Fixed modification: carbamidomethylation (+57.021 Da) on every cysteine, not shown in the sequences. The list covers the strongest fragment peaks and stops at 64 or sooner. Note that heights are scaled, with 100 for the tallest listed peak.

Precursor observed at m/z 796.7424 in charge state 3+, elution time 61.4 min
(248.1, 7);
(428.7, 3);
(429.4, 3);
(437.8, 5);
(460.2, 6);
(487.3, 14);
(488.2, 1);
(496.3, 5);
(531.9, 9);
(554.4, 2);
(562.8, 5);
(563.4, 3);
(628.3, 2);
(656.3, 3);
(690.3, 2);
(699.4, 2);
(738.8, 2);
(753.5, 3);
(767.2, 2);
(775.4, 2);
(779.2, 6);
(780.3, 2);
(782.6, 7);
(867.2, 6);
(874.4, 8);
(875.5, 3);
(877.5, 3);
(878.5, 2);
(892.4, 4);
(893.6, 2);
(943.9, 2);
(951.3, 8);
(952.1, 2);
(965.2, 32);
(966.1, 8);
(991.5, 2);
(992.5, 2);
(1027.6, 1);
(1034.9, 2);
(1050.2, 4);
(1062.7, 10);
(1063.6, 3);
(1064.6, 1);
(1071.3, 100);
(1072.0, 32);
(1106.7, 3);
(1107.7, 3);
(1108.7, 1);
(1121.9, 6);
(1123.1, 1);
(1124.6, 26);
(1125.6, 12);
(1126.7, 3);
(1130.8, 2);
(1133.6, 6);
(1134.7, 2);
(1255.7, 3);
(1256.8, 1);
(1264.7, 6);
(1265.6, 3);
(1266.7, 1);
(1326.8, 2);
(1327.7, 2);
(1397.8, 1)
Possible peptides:
1. [Carbamyl]-AAARGGYTTVAAMPNTRPVPDTK, moderate, 80%
2. anything else, very weak, 20%
Ions assigned: 248.1 [y2]; 460.2 [y4]; 487.3 [b10-H2O^2+]; 496.3 [b10^2+]; 531.9 [b11^2+]; 562.8 [y10^2+]; 656.3 [y6]; 690.3 [b7]; 867.2 [b17^2+]; 874.4 [b9-H2O]; 892.4 [b9]; 893.6 [b9 13C]; 951.3 [y18-H2O^2+]; 965.2 [b19^2+]; 991.5 [b10]; 992.5 [b10 13C]; 1062.7 [b21-NH3^2+ or b11]; 1071.3 [b21^2+]; 1106.7 [y10-H2O]; 1107.7 [y10-H2O 13C]; 1124.6 [y10]; 1125.6 [y10 13C]; 1133.6 [b12]; 1134.7 [b12 13C]; 1255.7 [y11]; 1256.8 [y11 13C]; 1264.7 [b13]; 1265.6 [b13 13C]

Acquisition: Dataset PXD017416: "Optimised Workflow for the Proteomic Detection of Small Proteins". The specimen is from Bacillus subtilis subsp. subtilis str. 168. Recorded for this sample: strain: 168 trp+; material: cells; extract: Lys-C digest; method: LTQ Orbitrap Elite, CID. Acquired with CID fragmentation. Fragment tolerance: 0.5 m/z.